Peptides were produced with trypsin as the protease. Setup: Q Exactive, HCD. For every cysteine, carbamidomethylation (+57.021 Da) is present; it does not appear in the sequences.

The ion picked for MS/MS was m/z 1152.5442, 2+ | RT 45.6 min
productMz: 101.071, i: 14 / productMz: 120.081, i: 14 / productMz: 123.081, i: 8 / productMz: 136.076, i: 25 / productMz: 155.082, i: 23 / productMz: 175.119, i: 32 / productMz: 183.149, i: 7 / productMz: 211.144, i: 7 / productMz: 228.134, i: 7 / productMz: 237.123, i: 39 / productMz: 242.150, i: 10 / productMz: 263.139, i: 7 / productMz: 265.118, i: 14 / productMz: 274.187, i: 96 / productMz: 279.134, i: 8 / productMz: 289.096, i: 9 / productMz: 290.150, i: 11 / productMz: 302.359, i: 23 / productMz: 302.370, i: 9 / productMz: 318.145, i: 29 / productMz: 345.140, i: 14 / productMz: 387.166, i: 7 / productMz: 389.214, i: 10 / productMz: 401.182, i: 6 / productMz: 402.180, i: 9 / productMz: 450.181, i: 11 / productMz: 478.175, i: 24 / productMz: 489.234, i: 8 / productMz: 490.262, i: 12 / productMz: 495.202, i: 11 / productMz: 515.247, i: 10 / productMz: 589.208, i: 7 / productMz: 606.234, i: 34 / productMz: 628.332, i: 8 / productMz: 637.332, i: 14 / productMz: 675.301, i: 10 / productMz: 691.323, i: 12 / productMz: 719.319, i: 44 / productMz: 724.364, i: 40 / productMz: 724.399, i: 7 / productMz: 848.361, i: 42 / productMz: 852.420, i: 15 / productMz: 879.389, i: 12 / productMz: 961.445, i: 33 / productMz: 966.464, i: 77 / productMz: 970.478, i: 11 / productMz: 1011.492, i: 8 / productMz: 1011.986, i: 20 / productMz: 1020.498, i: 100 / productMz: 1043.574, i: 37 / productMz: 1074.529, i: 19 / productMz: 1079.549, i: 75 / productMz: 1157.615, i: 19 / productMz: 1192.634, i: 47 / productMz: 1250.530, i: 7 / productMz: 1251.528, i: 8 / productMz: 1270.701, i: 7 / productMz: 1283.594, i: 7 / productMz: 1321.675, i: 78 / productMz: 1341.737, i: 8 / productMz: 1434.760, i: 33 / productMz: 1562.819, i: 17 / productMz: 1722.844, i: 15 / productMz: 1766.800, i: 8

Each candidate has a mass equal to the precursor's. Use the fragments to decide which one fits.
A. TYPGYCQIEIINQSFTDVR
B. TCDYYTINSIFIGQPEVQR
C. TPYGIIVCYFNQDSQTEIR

A, TYPGYCQIEIINQSFTDVR.

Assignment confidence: very likely
Marked peaks: 101.07 (imm Q); 120.08 (imm F); 136.08 (imm Y); 155.08 (internal PG); 175.12 (y1); 228.13 (internal IN); 237.12 (a2); 242.15 (internal QI); 265.12 (b2); 274.19 (y2); 289.10 (internal CQ); 318.15 (internal YPG); 389.21 (y3); 401.18 (b4-H2O); 402.18 (internal CQI); 478.18 (internal PGYC); 490.26 (y4); 606.23 (internal PGYCQ); 637.33 (y5); 719.32 (internal PGYCQI); 724.36 (y6); 852.42 (y7); 966.46 (y8); 1011.49 (y17-H2O(2+)); 1011.99 (y17-NH3(2+)); 1020.50 (y17(2+)); 1079.55 (y9); 1192.63 (y10); 1321.68 (y11); 1434.76 (y12); 1562.82 (y13); 1722.84 (y14)